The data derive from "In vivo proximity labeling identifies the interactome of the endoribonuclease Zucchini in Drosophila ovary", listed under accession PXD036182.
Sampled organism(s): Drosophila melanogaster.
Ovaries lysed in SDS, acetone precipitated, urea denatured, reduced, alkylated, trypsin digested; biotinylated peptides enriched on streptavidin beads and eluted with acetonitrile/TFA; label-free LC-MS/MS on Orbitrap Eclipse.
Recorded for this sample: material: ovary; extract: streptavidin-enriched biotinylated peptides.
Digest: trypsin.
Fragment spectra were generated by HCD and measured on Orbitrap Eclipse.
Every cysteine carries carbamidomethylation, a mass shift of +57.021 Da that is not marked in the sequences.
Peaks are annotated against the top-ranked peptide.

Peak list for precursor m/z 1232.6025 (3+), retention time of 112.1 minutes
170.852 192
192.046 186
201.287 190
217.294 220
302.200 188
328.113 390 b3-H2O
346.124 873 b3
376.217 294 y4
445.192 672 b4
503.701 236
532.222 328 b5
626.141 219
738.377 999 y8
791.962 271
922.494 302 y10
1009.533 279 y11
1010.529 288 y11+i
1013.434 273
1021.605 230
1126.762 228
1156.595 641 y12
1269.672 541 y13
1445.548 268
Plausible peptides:
* (+42.01)-SSEVSSDNPIYGPFFGVMGAASAIIFSALGAAYGTAK (confidence 0.90)
Formula: C168H251N39O53S | Theoretical neutral mass: 3694.7865 Da | Precursor mass error: -0.2 ppm | Intensity explained: 67% | Bonds covered: 9 of 36 | Protein's organism: Drosophila melanogaster | Neutral mass: 3694.786 Da | Order taken from the database: S1-E3, S6-I24, A28-L29, G30-Y33, G34-K37